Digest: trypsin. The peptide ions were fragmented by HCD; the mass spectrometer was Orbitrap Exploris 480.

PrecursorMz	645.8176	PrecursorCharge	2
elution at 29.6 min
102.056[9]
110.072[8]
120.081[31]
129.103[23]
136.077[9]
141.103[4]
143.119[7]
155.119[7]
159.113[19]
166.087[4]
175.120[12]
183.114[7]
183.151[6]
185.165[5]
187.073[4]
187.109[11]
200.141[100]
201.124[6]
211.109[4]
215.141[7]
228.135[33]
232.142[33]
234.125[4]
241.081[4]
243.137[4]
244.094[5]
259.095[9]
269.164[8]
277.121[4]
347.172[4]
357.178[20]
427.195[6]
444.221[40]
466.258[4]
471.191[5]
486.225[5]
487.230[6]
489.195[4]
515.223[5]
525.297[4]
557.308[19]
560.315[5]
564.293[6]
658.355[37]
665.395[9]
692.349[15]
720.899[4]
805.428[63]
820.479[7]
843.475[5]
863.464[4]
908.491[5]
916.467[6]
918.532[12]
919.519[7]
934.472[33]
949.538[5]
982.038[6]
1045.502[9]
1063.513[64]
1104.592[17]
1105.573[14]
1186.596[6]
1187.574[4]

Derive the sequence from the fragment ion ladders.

Neutral mass 1289.621 Da (precursor m/z 645.8176, 2+).

Stepping through the y ions from the C-terminus, beginning from water plus a proton (19.018):
y1 175.120: +156.102 = R
y2 232.142: +57.022 = G
y3 347.172: +115.030 = D
y4 444.221: +97.049 = P
y5 557.308: +113.087 = L/I
y6 658.355: +101.047 = T
y7 805.428: +147.073 = F
y8 934.472: +129.044 = E
y9 1063.513: +129.041 = E
The whole peptide (MH+) lies 227.11 above the last y ion, matching possibly L/I + N, or Q + V

b series | from N-terminus | start H+ (1.007):
b2 228.135: +227.128 = possibly A + R, or L/I + N, or Q + V
b3 357.178: +129.043 = E
b4 486.225: +129.047 = E

Reading, N- to C-terminus: <gap 227.128>EEFTLPDGR (unresolved stretches are given as masses). L = Leu or Ile.

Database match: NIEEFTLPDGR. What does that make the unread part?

NI accounts for the 227.128 gap (calc. 227.127).
Peptide mass: 1289.625 Da (calculated).

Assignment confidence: 0.90
Fragment matches: {"175.120": "y1", "232.142": "y2", "347.172": "y3", "444.221": "y4", "557.308": "y5", "658.355": "y6", "805.428": "y7", "934.472": "y8", "1063.513": "y9", "228.135": "b2", "357.178": "b3", "486.225": "b4", "427.195": "y4-NH3", "916.467": "y8-H2O", "1045.502": "y9-H2O", "211.109": "b2-NH3", "200.141": "a2", "215.141": "int. TL", "243.137": "int. IE", "259.095": "int. EE", "277.121": "int. EF", "102.056": "immonium E", "120.081": "immonium F"}